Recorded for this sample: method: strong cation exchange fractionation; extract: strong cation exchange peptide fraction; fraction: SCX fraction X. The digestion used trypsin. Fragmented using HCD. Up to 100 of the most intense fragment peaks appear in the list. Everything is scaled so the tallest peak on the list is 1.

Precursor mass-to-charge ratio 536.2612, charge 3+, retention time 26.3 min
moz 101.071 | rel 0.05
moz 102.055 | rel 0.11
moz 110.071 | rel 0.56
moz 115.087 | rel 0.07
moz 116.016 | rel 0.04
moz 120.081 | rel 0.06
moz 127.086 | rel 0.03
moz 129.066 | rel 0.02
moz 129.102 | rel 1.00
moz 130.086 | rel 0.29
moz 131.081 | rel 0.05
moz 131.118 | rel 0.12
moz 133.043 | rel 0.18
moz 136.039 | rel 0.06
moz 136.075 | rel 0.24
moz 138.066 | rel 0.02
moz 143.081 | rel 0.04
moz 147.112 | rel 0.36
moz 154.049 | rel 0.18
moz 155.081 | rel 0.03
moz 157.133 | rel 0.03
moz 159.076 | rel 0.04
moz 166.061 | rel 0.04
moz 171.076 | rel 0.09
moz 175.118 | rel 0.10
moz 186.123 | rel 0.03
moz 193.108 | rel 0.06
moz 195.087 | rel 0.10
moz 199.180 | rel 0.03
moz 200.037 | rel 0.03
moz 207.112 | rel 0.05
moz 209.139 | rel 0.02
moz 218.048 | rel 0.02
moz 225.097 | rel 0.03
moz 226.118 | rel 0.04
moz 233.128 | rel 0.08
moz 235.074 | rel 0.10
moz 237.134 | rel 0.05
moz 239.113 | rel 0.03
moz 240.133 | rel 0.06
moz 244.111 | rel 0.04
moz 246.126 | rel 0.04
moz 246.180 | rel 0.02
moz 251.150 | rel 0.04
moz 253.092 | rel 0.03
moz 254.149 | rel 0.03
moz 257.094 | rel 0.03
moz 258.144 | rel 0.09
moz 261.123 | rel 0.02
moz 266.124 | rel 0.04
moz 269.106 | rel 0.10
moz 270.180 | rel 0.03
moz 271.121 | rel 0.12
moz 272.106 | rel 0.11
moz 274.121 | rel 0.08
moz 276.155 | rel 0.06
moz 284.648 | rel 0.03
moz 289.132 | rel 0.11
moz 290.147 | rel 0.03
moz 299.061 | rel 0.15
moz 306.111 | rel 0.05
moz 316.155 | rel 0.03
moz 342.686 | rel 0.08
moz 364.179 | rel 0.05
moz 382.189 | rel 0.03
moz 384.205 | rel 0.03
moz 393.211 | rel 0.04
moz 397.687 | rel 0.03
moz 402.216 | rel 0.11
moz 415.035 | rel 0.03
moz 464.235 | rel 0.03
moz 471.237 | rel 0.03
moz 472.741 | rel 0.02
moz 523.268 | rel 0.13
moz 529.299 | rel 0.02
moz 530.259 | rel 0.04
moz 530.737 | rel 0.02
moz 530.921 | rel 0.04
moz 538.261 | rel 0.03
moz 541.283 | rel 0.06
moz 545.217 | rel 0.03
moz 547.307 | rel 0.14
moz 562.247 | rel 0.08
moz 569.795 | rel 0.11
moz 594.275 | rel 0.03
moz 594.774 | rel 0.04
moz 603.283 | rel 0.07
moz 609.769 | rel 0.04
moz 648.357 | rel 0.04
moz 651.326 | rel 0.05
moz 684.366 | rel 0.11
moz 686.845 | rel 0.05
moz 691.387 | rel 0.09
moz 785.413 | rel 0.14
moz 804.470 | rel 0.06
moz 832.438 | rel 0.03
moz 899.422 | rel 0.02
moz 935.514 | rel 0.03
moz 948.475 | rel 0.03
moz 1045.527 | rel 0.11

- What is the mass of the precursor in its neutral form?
  1605.762 Da, calculated as (m/z − 1.00728) × 3.

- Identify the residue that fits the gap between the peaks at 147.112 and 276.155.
  Delta = 129.043; match: glutamate (E) (residue mass 129.043).

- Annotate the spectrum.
  y1 at 147.11; y2 at 276.16; y5 at 547.31; y6 at 684.37; y6²⁺ at 342.69; y7 at 785.41; y7²⁺ at 393.21; y8 at 948.48; y9 at 1045.53; y9²⁺ at 523.27; y10²⁺ at 603.28; b2 at 289.13; b3 at 402.22; b4 at 562.25; b8²⁺ at 530.74; b10²⁺ at 609.77; y1-H2O at 129.10; y1-NH3 at 130.09; y2-H2O at 258.14; y4-NH3²⁺ at 237.13; y5-H2O at 529.30; y10-H2O²⁺ at 594.28; y10-NH3²⁺ at 594.77; b2-H2O at 271.12; b2-NH3 at 272.11; b3-H2O at 384.21; b4-NH3 at 545.22; a1 at 133.04; precursor-H2O³⁺ at 530.26; int. GT-CO at 131.08; int. GT at 159.08; int. HG at 195.09; int. PY-CO at 233.13; int. TH at 239.11; int. LC[Carbamidomethyl]-CO at 246.13; int. PY at 261.12; int. LC[Carbamidomethyl] at 274.12; imm. E at 102.06; imm. H at 110.07; imm. Y at 136.08

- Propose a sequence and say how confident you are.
  #1 C[Carbamidomethyl]KLC[Carbamidomethyl]PYTHGTLEK: very high

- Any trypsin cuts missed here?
  1 missed: after K2.